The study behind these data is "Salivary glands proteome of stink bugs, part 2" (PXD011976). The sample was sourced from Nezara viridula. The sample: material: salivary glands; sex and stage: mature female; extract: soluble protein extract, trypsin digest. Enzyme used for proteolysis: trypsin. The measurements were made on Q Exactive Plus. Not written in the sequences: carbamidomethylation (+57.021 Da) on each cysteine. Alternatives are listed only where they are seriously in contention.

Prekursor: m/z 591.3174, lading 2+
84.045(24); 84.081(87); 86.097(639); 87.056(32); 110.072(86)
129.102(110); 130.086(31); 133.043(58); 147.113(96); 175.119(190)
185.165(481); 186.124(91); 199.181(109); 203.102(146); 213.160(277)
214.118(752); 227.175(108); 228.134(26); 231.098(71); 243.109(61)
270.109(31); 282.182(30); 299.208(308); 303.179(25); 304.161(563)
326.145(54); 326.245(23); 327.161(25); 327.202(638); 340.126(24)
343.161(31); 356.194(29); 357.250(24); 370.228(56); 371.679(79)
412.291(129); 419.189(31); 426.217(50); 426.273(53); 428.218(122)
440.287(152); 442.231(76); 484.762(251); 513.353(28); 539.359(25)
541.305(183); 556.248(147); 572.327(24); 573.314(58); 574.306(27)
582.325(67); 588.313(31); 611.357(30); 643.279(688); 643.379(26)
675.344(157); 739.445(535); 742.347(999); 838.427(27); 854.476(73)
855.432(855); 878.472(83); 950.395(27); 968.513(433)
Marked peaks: 175.12: y1 +R, 304.16: y2 +E, 419.19: y3 +D, 556.25: y4 +H, 643.28: y5 +S, 742.35: y6 +V, 371.68: y6++, 855.43: y7 +I, 428.22: y7++, 968.51: y8 +I, 484.76: y8++, 214.12: b3 +GGV, 327.20: b4 +I, 440.29: b5 +I, 539.36: b6 +V, 878.47: b9 +SHD, 87.06: a2, 186.12: a3, 299.21: a4, 412.29: a5, 185.17: internal-VI-CO, 199.18: internal-II-CO, 213.16: internal-VI, 227.18: internal-II, 326.25: internal-VII, 340.13: internal-SHD, 84.05: imm E-H2O, 86.10: imm L/I, 110.07: imm H
Ranking: {"GGVIIVSHDER": "more likely than not", "GGVILVSHDER": "less likely"}
Measured neutral mass: 1180.620 Da